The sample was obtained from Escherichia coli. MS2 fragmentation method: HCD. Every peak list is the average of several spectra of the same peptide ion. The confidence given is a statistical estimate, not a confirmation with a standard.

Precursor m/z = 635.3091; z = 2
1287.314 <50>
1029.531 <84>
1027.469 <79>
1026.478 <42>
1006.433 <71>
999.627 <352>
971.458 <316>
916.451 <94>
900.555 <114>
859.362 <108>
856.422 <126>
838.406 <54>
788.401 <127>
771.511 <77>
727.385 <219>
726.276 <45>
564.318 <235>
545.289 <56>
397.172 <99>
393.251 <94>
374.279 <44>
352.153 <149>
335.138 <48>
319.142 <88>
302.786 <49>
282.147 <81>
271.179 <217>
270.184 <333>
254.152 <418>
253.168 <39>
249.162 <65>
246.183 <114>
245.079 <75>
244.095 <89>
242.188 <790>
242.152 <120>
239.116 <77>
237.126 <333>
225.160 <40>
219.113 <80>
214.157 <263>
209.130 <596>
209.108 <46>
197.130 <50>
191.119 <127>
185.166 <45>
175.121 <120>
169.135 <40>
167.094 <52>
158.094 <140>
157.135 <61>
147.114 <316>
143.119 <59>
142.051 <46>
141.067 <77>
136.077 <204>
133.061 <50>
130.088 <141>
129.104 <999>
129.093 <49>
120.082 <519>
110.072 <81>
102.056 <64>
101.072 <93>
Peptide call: [Carbamidomethyl]-QIDEYGNFVK
Probability correct: 98%
Mods: carbamidomethylation on the N-terminus | Formula: C57H84N14O19 | Matched intensity: 44% | Backbone bonds with an ion: 7 of 9
Labelled peaks: imm Q (101.072) | imm E (102.056) | imm F (120.082) | y1-18 (129.104) | y1-17 (130.088) | imm Y (136.077) | y1 (147.114) | a1 (158.094) | y2 (246.183) | a2 (271.179) | b2-17 (282.147) | internal GNF (319.142) | internal YGN (335.138) | y3 (393.251) | b3-17 (397.172) | y5 (564.318) | y6 (727.385) | y7-18 (838.406) | y7 (856.422) | b7-18 (859.362) | y8 (971.458) | b8-18 (1006.433)